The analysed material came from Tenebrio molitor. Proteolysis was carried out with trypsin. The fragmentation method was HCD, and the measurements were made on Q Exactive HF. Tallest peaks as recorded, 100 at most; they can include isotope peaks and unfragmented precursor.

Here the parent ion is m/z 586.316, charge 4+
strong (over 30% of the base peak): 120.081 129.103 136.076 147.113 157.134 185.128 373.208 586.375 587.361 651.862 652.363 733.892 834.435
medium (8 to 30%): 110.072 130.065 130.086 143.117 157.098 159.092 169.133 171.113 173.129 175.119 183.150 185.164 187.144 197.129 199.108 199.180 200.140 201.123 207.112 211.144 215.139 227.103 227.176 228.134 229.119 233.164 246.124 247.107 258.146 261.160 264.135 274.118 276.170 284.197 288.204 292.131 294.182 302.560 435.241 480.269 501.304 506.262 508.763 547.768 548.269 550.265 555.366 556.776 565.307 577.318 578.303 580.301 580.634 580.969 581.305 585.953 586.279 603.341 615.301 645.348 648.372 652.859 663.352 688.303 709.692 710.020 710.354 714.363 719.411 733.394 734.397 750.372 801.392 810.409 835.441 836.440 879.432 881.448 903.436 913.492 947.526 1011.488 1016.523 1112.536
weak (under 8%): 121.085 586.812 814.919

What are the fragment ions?
147.113: y1 +K
373.208: y3 +PE
501.304: y4 +K
648.372: y5 +F
719.411: y6 +A
834.435: y7 +D
947.526: y8 +I
881.448: y15++
185.128: b2 +AL
284.197: b3 +V
129.103: y1-H2O
130.086: y1-NH3
258.146: y2-H2O
157.134: a2
550.265: internal PTVHD
110.072: H immonium
120.081: F immonium
121.085: F immonium isotope
835.441: y7 isotope
836.440: y7 2nd isotope

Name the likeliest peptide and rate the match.
ALVPTVHDLFSNTIDAFKPEK (99%)

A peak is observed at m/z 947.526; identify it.
m/z 947.526 corresponds to y8, i.e. the last 8 residues (IDAFKPEK), charge 1+.

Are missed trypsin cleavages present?
None present.

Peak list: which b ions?
b2 and b3.

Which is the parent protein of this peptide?
Uncharacterized protein (GEV33_009955, A0A8J6HDU3), residues 233 to 253.